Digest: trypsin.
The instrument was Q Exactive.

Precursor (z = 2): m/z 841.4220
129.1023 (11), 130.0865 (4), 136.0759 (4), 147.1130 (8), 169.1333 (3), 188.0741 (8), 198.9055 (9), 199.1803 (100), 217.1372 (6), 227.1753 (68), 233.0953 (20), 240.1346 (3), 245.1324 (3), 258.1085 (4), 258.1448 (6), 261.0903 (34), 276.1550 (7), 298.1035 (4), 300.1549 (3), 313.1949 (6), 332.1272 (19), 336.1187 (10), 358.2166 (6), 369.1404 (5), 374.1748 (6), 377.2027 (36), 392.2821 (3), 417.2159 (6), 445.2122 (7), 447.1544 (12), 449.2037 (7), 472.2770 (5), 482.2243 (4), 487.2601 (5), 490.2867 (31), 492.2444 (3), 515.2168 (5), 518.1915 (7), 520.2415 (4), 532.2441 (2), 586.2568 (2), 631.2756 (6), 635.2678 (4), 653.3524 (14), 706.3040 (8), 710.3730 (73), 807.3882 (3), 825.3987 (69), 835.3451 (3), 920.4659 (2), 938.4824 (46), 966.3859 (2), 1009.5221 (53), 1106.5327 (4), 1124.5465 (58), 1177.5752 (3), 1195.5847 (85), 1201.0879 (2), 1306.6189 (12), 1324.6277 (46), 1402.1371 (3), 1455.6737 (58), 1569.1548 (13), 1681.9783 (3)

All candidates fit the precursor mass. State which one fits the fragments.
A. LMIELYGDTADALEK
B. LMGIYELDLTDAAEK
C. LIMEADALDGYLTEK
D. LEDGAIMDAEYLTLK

Selected: C, LIMEADALDGYLTEK.

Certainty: 99%
What each peak is: 129.1023 (y1-H2O) | 130.0865 (y1-NH3) | 136.0759 (imm(Y)) | 147.1130 (y1) | 199.1803 (a2) | 217.1372 (internal IM-CO) | 227.1753 (b2) | 233.0953 (internal ME-CO) | 245.1324 (internal IM) | 258.1085 (internal ADA) | 258.1448 (y2-H2O) | 261.0903 (internal ME) | 276.1550 (y2) | 300.1549 (internal DAL) | 332.1272 (internal MEA) | 336.1187 (internal DGY) | 358.2166 (b3) | 374.1748 (internal IME) | 377.2027 (y3) | 445.2122 (internal IMEA) | 447.1544 (internal MEAD) | 449.2037 (internal LDGY) | 472.2770 (y4-H2O) | 487.2601 (b4) | 490.2867 (y4) | 653.3524 (y5) | 710.3730 (y6) | 807.3882 (y7-H2O) | 825.3987 (y7) | 920.4659 (y8-H2O) | 938.4824 (y8) | 1009.5221 (y9) | 1106.5327 (y10-H2O) | 1124.5465 (y10) | 1177.5752 (y11-H2O) | 1195.5847 (y11) | 1306.6189 (y12-H2O) | 1324.6277 (y12) | 1455.6737 (y13)